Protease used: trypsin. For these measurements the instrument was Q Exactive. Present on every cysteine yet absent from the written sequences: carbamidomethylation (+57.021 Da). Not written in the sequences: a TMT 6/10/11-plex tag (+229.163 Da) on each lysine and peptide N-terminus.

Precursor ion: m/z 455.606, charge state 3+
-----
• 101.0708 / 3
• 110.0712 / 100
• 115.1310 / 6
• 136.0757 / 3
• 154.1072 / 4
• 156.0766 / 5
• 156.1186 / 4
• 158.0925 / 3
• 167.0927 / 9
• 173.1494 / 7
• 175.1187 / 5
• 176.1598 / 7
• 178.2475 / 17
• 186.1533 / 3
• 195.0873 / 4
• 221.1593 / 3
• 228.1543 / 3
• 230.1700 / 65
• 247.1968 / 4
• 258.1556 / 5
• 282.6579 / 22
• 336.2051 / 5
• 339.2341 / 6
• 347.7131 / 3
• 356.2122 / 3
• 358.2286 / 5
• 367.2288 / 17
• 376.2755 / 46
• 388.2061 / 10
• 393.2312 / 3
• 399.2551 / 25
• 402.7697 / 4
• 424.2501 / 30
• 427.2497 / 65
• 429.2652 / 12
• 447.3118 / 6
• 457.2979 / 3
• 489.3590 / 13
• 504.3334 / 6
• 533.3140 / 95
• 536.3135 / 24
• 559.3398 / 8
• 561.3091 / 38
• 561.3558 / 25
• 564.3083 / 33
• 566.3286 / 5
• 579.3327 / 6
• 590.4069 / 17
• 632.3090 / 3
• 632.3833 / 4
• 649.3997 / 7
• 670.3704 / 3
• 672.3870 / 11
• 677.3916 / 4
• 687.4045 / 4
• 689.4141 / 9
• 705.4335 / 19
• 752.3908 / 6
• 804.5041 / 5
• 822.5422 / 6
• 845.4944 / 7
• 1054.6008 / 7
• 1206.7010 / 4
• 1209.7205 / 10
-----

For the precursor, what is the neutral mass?
The calculation (m/z − 1.00728) × 3 returns 1363.796 Da.

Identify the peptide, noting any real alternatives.
1. HGHVDTLK (prob. 0.99)

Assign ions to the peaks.
y1 = 376.2755 | y2 = 489.3590 | y3 = 590.4069 | y4 = 705.4335 | y5 = 804.5041 | b1 = 367.2288 | b2 = 424.2501 | b3 = 561.3091 | b5²⁺ = 388.2061 | a1 = 339.2341 | a3 = 533.3140 | int GH-CO = 167.0927 | int GH = 195.0873 | immonium H = 110.0712 | tag ion = 230.1700

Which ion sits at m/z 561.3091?
The signal at m/z 561.3091 corresponds to b3, namely the first 3 residues (HGH), charge 1+.